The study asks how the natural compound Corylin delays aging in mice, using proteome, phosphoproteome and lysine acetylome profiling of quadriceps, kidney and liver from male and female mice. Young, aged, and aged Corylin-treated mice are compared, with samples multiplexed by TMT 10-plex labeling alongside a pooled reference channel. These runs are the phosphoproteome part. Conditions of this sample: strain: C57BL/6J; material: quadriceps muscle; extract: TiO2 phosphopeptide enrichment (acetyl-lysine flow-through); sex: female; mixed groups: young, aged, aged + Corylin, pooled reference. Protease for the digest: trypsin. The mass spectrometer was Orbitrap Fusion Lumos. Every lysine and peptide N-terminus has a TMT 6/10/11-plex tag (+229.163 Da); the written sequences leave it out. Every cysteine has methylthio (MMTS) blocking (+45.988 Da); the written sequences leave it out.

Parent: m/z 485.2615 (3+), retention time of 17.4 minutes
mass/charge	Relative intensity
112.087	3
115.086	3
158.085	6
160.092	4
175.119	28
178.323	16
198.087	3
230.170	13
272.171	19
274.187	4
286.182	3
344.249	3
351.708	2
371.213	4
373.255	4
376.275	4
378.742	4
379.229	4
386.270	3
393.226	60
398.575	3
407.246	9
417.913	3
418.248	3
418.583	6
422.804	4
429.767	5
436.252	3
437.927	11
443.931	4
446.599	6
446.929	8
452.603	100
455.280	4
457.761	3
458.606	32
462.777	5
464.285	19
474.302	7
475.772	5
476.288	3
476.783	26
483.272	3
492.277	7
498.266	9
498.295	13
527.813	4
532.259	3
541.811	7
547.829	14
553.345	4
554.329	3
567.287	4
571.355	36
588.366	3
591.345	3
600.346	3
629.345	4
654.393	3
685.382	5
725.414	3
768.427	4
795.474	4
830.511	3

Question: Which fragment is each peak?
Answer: [(175.119, "y1"), (274.187, "y2"), (373.255, "y3"), (474.302, "y4"), (571.355, "y5"), (286.182, "y5++"), (386.270, "b1"), (588.366, "b3"), (351.708, "b4++"), (553.345, "y5-H2O"), (554.329, "y5-NH3"), (654.393, "y6-H3PO4"), (685.382, "b4-NH3"), (393.226, "b5-H3PO4++"), (492.277, "b7-H3PO4++"), (532.259, "b7-H2O++"), (541.811, "b8-H3PO4++"), (591.345, "b9-H3PO4++"), (452.603, "prec-H3PO4+++"), (112.087, "R-NH3 immonium"), (230.170, "cleaved tag")]

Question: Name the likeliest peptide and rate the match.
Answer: RTTNT(ph)PTVVR, 0.99